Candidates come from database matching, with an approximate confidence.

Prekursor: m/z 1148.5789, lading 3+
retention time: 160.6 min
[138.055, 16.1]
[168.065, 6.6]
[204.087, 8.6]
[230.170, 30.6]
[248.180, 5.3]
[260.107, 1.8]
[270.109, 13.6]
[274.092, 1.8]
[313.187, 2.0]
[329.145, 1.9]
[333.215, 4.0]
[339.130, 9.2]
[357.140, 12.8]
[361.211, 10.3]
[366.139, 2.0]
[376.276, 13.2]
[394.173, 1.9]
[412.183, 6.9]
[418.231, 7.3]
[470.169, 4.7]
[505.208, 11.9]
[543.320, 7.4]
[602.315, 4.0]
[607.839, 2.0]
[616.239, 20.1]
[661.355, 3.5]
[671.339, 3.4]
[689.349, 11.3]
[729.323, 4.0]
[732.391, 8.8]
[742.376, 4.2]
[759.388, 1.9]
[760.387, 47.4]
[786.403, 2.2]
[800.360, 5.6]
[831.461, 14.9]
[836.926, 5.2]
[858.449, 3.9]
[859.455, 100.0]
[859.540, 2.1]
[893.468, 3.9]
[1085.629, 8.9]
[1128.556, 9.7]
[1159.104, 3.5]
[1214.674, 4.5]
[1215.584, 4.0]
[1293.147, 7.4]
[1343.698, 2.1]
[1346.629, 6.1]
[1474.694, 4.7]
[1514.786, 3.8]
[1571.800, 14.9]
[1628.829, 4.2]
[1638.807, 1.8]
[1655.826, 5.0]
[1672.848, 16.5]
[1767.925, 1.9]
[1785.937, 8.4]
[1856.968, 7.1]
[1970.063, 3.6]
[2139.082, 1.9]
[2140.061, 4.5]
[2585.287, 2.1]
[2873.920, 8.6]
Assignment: (+229.16)-MGPSSAVPGDSMQLAITGGNEEGFFTTRK(+229.16)
Reliability: 99%
Other contenders: none in contention
Precursor mass error: -3.4 ppm
Matched intensity: 79%
Protein match: Isoform C of Fibulin-1 (FBLN1, P23142-4)
Residues: 606-634
Measured neutral mass: 3442.715 Da
Stretches of unproven order: P3-S4, P8-D10, G19-E21, G23-R28
Fragment matches:
- 376.276: y1
- 1085.629: y7
- 543.320: y7++
- 1214.674: y8
- 607.839: y8++
- 1514.786: y11
- 1571.800: y12
- 786.403: y12++
- 1672.848: y13
- 836.926: y13++
- 1785.937: y14
- 893.468: y14++
- 1856.968: y15
- 1970.063: y16
- 2585.287: y22
- 1293.147: y22++
- 361.211: b1
- 418.231: b2
- 602.315: b4
- 689.349: b5
- 760.387: b6
- 859.455: b7
- 1128.556: b10
- 1215.584: b11
- 1346.629: b12
- 1474.694: b13
- 1655.826: y13-NH3
- 1767.925: y14-H2O
- 671.339: b5-H2O
- 742.376: b6-H2O
- 333.215: a1
- 661.355: a5
- 732.391: a6
- 831.461: a7
- 260.107: MQ internal
- 270.109: PGD internal
- 313.187: QLA internal
- 329.145: GPSS internal
- 357.140: PGDS internal
- 616.239: PGDSMQ internal
- 230.170: cleaved tag

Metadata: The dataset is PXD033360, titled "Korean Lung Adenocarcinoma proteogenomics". The biological source of the sample is Homo sapiens. Conditions of this sample: material: lung tissue; clinical group: never-smoker lung adenocarcinoma without EGFR or ALK alteration; extract: tryptic peptides, high-pH reversed-phase fraction, global proteome; fraction: 1. Protein digestion was performed with trypsin. Instrument: Q Exactive, HCD.